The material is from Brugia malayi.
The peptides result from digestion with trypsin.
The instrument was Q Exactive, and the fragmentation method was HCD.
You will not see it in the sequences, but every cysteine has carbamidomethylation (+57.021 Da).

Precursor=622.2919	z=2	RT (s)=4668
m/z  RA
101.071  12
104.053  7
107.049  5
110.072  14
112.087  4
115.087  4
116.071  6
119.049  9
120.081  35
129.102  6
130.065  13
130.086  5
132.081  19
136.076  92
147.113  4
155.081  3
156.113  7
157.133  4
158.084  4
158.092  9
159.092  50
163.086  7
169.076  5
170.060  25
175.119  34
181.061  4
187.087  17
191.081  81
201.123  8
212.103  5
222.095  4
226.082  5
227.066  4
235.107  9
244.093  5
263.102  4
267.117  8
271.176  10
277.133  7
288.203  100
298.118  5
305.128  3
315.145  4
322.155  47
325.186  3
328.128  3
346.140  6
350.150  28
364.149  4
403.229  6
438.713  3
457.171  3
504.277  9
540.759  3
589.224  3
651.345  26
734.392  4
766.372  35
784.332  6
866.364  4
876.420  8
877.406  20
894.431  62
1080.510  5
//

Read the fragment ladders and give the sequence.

For the precursor at m/z 622.2919 in charge state 2+, the neutral mass is 1242.569 Da.

y series, reading in from the C-terminus, initial value water plus a proton (19.018):
y1 175.119: +156.101 = R
y2 288.203: +113.084 = L/I
y3 403.229: +115.026 = D
y4 504.277: +101.048 = T
y5 651.345: +147.068 = F
y6 766.372: +115.027 = D
y7 894.431: +128.059 = Q
y8 1080.510: +186.079 = W
Whole peptide (MH+) minus the last y ion: 163.07 = Y

Record: peptide YWQDFTDLR, matched; mass 1242.567 Da, calculated. Caveat: nothing in these steps tells L from I.

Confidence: very high, 99%
Peak identities:
- 175.119: y1
- 288.203: y2
- 403.229: y3
- 504.277: y4
- 651.345: y5
- 766.372: y6
- 894.431: y7
- 1080.510: y8
- 540.759: y8^2
- 350.150: b2
- 158.092: y1-17
- 271.176: y2-17
- 876.420: y7-18
- 877.406: y7-17
- 438.713: y7-18^2
- 322.155: a2
- 235.107: int(DF-28)
- 244.093: int(QD)
- 263.102: int(DF)
- 315.145: int(WQ)
- 346.140: int(DFT-18)
- 364.149: int(DFT)
- 101.071: imm Q
- 112.087: imm R-17
- 120.081: imm F
- 136.076: imm Y
- 159.092: imm W